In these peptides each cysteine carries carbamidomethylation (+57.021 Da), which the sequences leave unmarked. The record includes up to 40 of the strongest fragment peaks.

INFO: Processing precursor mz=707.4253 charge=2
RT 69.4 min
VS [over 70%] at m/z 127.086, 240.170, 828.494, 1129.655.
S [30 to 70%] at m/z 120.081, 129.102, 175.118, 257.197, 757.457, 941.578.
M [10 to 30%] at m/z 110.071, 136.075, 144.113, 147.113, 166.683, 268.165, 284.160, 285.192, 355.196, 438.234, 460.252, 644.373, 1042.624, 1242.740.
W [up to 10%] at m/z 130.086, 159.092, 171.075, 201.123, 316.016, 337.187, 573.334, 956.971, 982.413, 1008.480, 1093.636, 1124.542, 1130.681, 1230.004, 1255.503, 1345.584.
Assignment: [Carbamyl]-KLSTIALALGVER
Conf.: 99%
Mods: carbamylation on the N-terminus | Elemental formula: C62H112N18O19 | Calculated monoisotopic mass: 1412.8351 Da | Precursor mass error: +0.7 ppm | Intensity explained: 54% | Backbone bonds with an ion: 10 of 12 | Observed mass: 1412.836 Da
Identified fragments: [(144.113, "a1"), (175.118, "y1"), (201.123, "LS internal"), (257.197, "a2"), (268.165, "b2-17"), (285.192, "b2"), (355.196, "b3-17"), (460.252, "y4"), (573.334, "y5"), (644.373, "y6"), (757.457, "y7"), (828.494, "y8"), (941.578, "y9"), (1042.624, "y10"), (1129.655, "y11"), (1242.740, "y12")]

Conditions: Source species: Homo sapiens. Sample details: clinical group: histologically normal; time: adult; material: CD8+ T cells; extract: SDS-PAGE gel protein fractionation; method: gel fractionation, LTQ Orbitrap Velos; fraction: 22. The digest was prepared with trypsin. Spectra were acquired by HCD fragmentation.